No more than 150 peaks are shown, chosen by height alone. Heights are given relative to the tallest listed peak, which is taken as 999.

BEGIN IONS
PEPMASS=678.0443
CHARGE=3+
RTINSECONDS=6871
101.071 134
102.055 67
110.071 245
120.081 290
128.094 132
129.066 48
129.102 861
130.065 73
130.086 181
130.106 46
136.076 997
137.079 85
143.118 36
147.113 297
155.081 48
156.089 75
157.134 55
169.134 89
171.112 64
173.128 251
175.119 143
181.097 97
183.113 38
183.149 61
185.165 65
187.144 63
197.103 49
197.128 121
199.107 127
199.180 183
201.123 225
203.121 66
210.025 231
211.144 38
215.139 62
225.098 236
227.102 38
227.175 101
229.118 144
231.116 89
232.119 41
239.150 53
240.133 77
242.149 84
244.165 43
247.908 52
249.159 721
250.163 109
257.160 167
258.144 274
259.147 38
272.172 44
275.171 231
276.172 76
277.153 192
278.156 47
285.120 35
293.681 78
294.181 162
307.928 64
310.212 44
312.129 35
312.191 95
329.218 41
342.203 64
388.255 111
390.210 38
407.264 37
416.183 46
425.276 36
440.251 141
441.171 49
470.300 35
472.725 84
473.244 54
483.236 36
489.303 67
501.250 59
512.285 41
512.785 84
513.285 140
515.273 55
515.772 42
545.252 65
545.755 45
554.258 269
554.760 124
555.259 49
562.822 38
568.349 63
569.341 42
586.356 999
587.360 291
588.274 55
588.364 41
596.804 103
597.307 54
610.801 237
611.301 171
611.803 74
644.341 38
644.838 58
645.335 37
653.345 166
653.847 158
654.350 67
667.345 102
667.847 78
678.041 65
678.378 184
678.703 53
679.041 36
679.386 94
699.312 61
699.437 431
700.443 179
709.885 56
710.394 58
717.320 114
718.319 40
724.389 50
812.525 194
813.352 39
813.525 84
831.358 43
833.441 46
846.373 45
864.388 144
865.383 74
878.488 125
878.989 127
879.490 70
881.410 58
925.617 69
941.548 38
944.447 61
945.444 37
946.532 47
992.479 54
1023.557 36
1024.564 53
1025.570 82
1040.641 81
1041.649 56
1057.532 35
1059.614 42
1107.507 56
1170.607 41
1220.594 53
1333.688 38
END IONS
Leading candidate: YLSHSEFKDLILPTIQK
Chance of being right: 99%
Other possibilities: none in contention
Modifications: none
Calculated monoisotopic mass: 2031.1041 Da
Error: +3.4 ppm
From protein: Stalled ribosome sensor GCN1 (GCN1, Q92616)
Residues: 252-268
Fragment matches:
  101.071 immonium Q
  102.055 immonium E
  110.071 immonium H
  120.081 immonium F
  129.102 y1-H2O
  130.086 y1-NH3
  130.106 y1-H2O isotope
  136.076 immonium Y
  137.079 immonium Y isotope
  147.113 y1
  171.112 int. PT-CO
  173.128 int. LS-CO
  181.097 int. PT-H2O
  183.113 int. LS-H2O
  183.149 int. LP-CO
  187.144 int. TI-CO
  197.103 int. SH-CO
  197.128 int. TI-H2O
  199.107 int. PT
  199.180 int. LI-CO
  201.123 int. LS
  211.144 int. LP
  215.139 int. TI
  225.098 int. SH
  227.175 int. LI
  229.118 int. DL
  242.149 int. IQ
  249.159 a2
  250.163 a2 isotope
  257.160 y2-H2O
  258.144 y2-NH3
  259.147 y2-NH3 isotope
  275.171 y2
  276.172 int. FK
  277.153 b2
  278.156 b2 isotope
  293.681 y5++
  294.181 int. LPT-H2O
  312.129 int. SHS
  312.191 int. LPT
  342.203 int. DLI
  388.255 y3
  425.276 int. ILPT
  440.251 int. PTIQ
  441.171 int. SHSE
  470.300 int. KDLI
  483.236 b4-H2O
  489.303 y4
  501.250 b4
  545.252 b9-H2O++
  545.755 b9-H2O++ isotope
  554.258 b9++
  554.760 b9++ isotope
  555.259 b9++ 2nd isotope
  568.349 y5-H2O
  586.356 y5
  587.360 y5 isotope
  588.274 b5
  588.364 y5 2nd isotope
  610.801 b10++
  611.301 b10++ isotope
  611.803 b10++ 2nd isotope
  667.345 b11++
  667.847 b11++ isotope
  678.041 prec+++
  699.312 b6-H2O
  699.437 y6
  700.443 y6 isotope
  717.320 b6
  718.319 b6 isotope
  812.525 y7
  813.525 y7 isotope
  846.373 b7-H2O
  864.388 b7
  878.488 y15++
  878.989 y15++ isotope
  879.490 y15++ 2nd isotope
  925.617 y8
  992.479 b8
  1040.641 y9
  1041.649 y9 isotope
  1107.507 b9
  1220.594 b10
  1333.688 b11

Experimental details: Sampled organism(s): Homo sapiens. Experimental condition: strain: primary erythroid progenitor (CFU-E) cells; material: whole cell lysate; clinical group: healthy donor; treatment: unstimulated, growth factor deprived; method: label-free LC-MS/MS, Q Exactive. Cleaved with trypsin. Which fragmentation method? HCD.